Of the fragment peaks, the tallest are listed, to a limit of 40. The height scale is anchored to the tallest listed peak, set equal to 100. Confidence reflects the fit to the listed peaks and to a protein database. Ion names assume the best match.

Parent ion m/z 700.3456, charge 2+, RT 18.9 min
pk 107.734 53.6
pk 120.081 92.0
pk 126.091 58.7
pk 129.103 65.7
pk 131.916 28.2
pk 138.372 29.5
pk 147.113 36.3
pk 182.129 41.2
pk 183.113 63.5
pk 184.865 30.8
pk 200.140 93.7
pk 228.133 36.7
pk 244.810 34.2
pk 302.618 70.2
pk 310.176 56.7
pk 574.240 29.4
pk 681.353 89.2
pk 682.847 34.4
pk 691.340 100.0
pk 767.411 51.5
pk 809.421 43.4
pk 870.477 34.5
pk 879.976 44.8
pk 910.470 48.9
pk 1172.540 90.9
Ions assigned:
- 147.113: y1+ +K
- 310.176: y2+ +Y
- 681.353: y6+
- 809.421: y7+ +Q
- 910.470: y8+ +T
- 1172.540: y10+ +DF
- 228.133: b2+ +QV
- 129.103: y1-H2O+
- 574.240: b5-NH3+
- 200.140: a2+
- 691.340: prec-H2O++
- 120.081: immonium F
Putative peptide: QVDFTQGGKEYK
Reliability: secure, 99%
Mods: none | Molecular formula: C62H94N16O21 | Intensity explained: 58% | Measured neutral mass: 1398.677 Da | Residues whose order the peaks leave open: Q1-V2, D3-F4, G7-E10

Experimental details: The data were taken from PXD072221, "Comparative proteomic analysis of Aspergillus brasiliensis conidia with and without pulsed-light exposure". The sample was taken from Aspergillus brasiliensis CBS 101740. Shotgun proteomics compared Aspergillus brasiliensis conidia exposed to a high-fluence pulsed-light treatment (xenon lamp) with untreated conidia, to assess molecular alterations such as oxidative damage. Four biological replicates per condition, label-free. Conditions of this sample: strain: CBS 101740; material: conidia; treatment: untreated control; dose: 0 J/cm2. Protein digestion was performed with trypsin. MS used: Q Exactive HF.